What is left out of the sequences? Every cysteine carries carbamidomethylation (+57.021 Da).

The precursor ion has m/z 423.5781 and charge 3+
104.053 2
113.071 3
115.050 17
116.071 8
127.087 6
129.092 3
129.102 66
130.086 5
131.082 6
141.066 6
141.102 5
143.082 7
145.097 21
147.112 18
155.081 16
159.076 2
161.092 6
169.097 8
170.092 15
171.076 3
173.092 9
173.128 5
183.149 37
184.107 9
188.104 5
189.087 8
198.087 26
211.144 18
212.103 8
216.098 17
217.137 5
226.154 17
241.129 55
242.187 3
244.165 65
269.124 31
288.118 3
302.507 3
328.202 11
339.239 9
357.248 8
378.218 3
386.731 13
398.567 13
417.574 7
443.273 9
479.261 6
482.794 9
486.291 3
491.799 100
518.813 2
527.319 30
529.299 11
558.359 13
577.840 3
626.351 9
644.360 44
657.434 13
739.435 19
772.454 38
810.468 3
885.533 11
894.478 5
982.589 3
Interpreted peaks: y1 +K (147.11), y2 +P (244.17), y3 +L (357.25), y4 +E (486.29), y6 +GT (644.36), y7 +K (772.45), y7^2+ (386.73), y8 +L (885.53), y8^2+ (443.27), y9 +P (982.59), y9^2+ (491.80), y10^2+ +A (527.32), y11^2+ +T (577.84), b2 +GG (115.05), b3 +T (216.10), y1-H2O (129.10), y1-NH3 (130.09), y2-H2O (226.15), y3-H2O (339.24), y6-H2O (626.35), y7-NH3^2+ (378.22), y9-H2O^2+ (482.79), b3-H2O (198.09), b4-H2O (269.12), b6-H2O (479.26), a3 (188.10), precursor-H2O^3+ (417.57), GT-CO internal (131.08), GT-H2O internal (141.07), AP-CO internal (141.10), TA-CO internal (145.10), TA-H2O internal (155.08), GT internal (159.08), AP internal (169.10), TA internal (173.09), PL-CO internal (183.15), PL internal (211.14), LK internal (242.19), GTE internal (288.12)
Candidate: GGTAPLKGTELPK
Certainty: very strong
Elemental formula: C56H97N15O18
Error: -0.9 ppm
Intensity explained: 75%
Cleavages seen: 10 of 12
Taxon: Nasonia vitripennis
Measured neutral mass: 1267.712 Da
Stretches of unproven order: G8-T9

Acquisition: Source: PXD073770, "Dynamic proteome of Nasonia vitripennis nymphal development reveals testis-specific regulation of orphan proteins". Sampled organism(s): Nasonia vitripennis. For digestion, trypsin was used. Spectra were acquired on Q Exactive HF.